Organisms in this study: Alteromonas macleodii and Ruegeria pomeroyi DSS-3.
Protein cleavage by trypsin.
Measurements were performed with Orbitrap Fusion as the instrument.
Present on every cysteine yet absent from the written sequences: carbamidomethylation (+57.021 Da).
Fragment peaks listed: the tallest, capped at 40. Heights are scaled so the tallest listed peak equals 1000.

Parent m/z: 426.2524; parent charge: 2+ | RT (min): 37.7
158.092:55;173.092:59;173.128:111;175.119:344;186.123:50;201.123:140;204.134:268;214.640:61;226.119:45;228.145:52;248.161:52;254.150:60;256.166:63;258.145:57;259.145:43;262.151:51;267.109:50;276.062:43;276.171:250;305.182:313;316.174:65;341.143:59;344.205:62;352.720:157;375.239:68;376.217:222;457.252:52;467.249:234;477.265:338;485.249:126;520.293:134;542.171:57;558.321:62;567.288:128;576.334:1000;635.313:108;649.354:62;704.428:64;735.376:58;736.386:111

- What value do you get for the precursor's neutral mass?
  Multiplying (m/z − 1.00728) by 2 gives a neutral mass of 850.490 Da.

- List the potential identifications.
  FKVTATGK - near certain, 99%

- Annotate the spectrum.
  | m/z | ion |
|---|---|
| 173.092 | TA internal |
| 173.128 | VT-CO internal |
| 186.123 | y2-H2O |
| 201.123 | VT internal |
| 204.134 | y2 |
| 259.145 | b2-NH3 |
| 276.171 | b2 |
| 305.182 | y3 |
| 316.174 | b6-NH3²⁺ |
| 344.205 | y7-NH3²⁺ |
| 352.720 | y7²⁺ |
| 375.239 | b3 |
| 376.217 | y4 |
| 477.265 | y5 |
| 558.321 | y6-H2O |
| 576.334 | y6 |
| 704.428 | y7 |

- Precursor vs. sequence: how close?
  From the calculated m/z, 426.2529, an error of -1.2 ppm follows.

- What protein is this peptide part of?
  Large ribosomal subunit protein bL35 (rpmI, Q5LMG4, Ruegeria pomeroyi), residues 14 to 21.

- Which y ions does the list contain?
  y2, y3, y4, y5, y6 and y7.